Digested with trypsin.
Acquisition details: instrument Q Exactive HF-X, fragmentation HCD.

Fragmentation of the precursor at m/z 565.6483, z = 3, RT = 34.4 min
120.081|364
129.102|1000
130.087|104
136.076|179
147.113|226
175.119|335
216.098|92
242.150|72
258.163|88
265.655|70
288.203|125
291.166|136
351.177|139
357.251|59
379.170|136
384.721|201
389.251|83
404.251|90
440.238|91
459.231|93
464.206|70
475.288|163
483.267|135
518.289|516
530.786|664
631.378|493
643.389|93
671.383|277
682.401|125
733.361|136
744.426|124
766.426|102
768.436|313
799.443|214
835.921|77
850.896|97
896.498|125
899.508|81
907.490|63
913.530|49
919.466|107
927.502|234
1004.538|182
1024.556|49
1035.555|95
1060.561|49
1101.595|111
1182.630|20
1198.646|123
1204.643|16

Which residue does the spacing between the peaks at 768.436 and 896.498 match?
The separation is 128.062, consistent with glutamine (Q) at residue mass 128.059.

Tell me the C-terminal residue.
Arginine, written R.

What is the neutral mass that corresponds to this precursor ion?
Result 1693.923 Da; calc: (m/z − 1.00728) × 3.

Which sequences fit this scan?
SRNTVLQQHLETLR (high, 99%)

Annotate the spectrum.
175.12 is y1+, 288.20 is y2+, 384.72 is y6++, 389.25 is y3+, 440.24 is y7-NH3++, 459.23 is b4+, 518.29 is y4+, 631.38 is y5+, 643.39 is a6+, 671.38 is b6+, 768.44 is y6+, 799.44 is b7+, 896.50 is y7+, 899.51 is a8+, 927.50 is b8+, 1024.56 is y8+

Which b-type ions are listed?
b4, b6, b7 and b8.